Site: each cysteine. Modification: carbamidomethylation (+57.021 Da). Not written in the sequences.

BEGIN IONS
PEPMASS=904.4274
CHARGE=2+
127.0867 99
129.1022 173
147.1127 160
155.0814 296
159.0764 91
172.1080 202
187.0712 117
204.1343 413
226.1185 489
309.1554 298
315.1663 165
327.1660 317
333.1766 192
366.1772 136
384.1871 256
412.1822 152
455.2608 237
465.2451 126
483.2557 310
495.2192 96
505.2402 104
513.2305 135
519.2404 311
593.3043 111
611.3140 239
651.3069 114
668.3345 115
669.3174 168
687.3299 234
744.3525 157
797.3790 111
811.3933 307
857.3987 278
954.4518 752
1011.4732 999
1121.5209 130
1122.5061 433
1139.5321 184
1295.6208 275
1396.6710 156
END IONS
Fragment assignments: 147.1127 y1, 204.1343 y2, 333.1766 y3, 519.2404 y5, 687.3299 y7, 744.3525 y8, 857.3987 y9, 954.4518 y10, 1011.4732 y11, 1139.5321 y12, 1295.6208 y14, 1396.6710 y15, 811.3933 y18 2+, 187.0712 b2, 412.1822 b5, 513.2305 b6, 669.3174 b8, 797.3790 b9, 1121.5209 b13, 129.1022 y1-H2O, 315.1663 y3-H2O, 1122.5061 y12-NH3, 495.2192 b6-H2O, 651.3069 b8-H2O, 159.0764 a2, 384.1871 a5, 127.0867 int PG-CO, 155.0814 int PG, 226.1185 int PGA, 327.1660 int PGAT, 483.2557 int PGATGV
Match: GEPGATGVQGPP(ox)GPAGEEGK (confidence 90%)
Elemental formula: C75H118N22O30
Calculated mass: 1806.8384 Da
Bond coverage: 13 of 19
From protein: Collagen alpha-1(I) chain (Col1a1, P11087)
Species: Mus musculus
Precursor neutral mass: 1806.840 Da
Order not shown by the fragments: G1-E2, P3-A5, G7-V8, P14-A15, G16-E17

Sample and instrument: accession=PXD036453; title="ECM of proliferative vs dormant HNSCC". Species listed for the study: Homo sapiens and Mus musculus. Tumors mechanically disrupted, decellularized by sequential buffer extraction (CNCS kit) to enrich insoluble ECM; reduced (DTT), alkylated, PNGaseF-deglycosylated, Lys-C/trypsin digested, desalted; label-free LC-MS/MS on Orbitrap. Sample conditions: strain: HEp3; material: tumor xenograft; health: head and neck squamous cell carcinoma; tumor state: proliferative; extract: decellularized ECM-enriched insoluble fraction. Proteolytic enzyme: trypsin. Source instrument: LTQ Orbitrap Velos.